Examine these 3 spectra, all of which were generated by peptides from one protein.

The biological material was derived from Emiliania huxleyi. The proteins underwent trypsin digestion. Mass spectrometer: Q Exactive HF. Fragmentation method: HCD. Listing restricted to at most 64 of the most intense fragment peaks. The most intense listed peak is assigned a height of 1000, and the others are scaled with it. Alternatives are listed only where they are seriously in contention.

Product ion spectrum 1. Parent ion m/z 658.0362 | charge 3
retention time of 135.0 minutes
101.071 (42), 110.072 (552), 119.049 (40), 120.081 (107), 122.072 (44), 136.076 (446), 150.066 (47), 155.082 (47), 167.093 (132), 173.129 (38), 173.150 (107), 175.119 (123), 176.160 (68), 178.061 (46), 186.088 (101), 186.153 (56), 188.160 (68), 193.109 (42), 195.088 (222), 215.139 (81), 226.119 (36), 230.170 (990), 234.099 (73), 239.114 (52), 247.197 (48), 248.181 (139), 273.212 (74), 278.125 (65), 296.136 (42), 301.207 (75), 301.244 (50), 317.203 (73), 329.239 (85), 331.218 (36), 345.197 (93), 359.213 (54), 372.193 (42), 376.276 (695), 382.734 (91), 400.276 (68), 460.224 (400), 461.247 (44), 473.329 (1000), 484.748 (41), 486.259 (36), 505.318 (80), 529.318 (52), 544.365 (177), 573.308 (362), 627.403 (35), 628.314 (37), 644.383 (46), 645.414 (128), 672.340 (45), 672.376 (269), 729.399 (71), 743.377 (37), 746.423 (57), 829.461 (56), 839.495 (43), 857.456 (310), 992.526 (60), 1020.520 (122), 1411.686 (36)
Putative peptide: (+229.16)-DDLVGQYIGHTAPK(+229.16)
Est. probability: 0.99
Identified fragments:
Q immonium 101.071
H immonium 110.072
Y immonium 136.076
int(GH-28) 167.093
int(GQ) 186.088
int(GH) 195.088
intact tag 230.170
int(HT) 239.114
int(GHT-18) 278.125
int(GHT) 296.136
a1 317.203
b1 345.197
y1 376.276
y5-18^2 382.734
b2 460.224
y2 473.329
y3 544.365
b3 573.308
y4-18 627.403
a4 644.383
y4 645.414
b4 672.376
b5 729.399
a6 829.461
y6 839.495
b6 857.456
a7 992.526
b7 1020.520

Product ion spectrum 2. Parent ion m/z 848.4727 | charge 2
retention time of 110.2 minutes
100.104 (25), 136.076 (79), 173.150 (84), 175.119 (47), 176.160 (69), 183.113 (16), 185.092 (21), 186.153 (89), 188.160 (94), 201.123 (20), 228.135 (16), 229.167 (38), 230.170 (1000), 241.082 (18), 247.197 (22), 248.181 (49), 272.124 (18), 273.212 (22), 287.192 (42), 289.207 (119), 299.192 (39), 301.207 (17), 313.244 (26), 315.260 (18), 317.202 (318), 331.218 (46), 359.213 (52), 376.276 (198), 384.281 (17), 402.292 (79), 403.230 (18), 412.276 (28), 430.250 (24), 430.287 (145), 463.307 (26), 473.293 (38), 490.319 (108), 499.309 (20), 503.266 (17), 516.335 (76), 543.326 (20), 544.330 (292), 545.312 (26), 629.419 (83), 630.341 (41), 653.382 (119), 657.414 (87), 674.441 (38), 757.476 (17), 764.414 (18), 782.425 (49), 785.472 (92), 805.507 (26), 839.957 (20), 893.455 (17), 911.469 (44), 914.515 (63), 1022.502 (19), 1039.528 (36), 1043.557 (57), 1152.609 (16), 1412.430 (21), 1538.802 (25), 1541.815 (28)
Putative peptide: (+229.16)-SLNLQEEYNK(+229.16)
Est. probability: 0.99
Identified fragments:
Y immonium 136.076
int(LN) 228.135
intact tag 230.170
a1 289.207
b1 317.202
y1 376.276
a2 402.292
b2-18 412.276
b2 430.287
y2-17 473.293
y2 490.319
a3 516.335
b3 544.330
a4 629.419
y3 653.382
b4 657.414
a5 757.476
y4-18 764.414
y4 782.425
b5 785.472
precursor-17^2 839.957
y5-18 893.455
y5 911.469
b6 914.515
y6-17 1022.502
y6 1039.528
b7 1043.557
y7 1152.609

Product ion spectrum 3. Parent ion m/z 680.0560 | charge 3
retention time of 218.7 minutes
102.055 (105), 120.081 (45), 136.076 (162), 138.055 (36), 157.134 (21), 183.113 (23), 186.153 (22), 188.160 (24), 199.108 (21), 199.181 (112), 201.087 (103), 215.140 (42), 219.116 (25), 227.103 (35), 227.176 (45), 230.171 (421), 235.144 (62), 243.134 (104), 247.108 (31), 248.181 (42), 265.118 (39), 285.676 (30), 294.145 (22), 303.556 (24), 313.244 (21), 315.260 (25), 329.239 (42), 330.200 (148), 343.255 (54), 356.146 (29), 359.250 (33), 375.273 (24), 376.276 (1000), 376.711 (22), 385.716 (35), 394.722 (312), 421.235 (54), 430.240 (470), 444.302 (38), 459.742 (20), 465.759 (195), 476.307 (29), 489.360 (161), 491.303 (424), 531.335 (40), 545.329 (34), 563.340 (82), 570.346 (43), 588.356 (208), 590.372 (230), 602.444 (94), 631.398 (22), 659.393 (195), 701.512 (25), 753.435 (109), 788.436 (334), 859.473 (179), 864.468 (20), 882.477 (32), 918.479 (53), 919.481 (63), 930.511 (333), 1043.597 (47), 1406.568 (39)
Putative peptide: (+229.16)-LTSGAEAALLEYVDK(+229.16)
Est. probability: 0.99
Identified fragments:
E immonium 102.055
Y immonium 136.076
int(LL-28) 199.181
int(AE) 201.087
int(LE-28) 215.140
int(LL) 227.176
intact tag 230.171
int(LE) 243.134
a1 315.260
b1 343.255
y1-17 359.250
y1 376.276
b2 444.302
y2 491.303
b3 531.335
b4-18 570.346
b4 588.356
y3 590.372
a5 631.398
b5 659.393
y4 753.435
b6 788.436
b7 859.473
y5-18 864.468
y5 882.477
b8 930.511
b9 1043.597
Looks chimeric with: (+229.16)-VFSPEEISAM(+15.99)VLIK(+229.16), charge 3, m/z 679.73; its peaks: b2 476.307, y2 489.360, b3 563.340, y3 602.444, y4 701.512, b6 918.479

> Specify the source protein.
CbbX (cbbx, Q4G379).

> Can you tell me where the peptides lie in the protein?
SLNLQEEYNK (2-11), DDLVGQYIGHTAPK (102-115), LTSGAEAALLEYVDK (218-232).

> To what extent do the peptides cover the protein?
Together they cover 39 out of 290 residues (13%).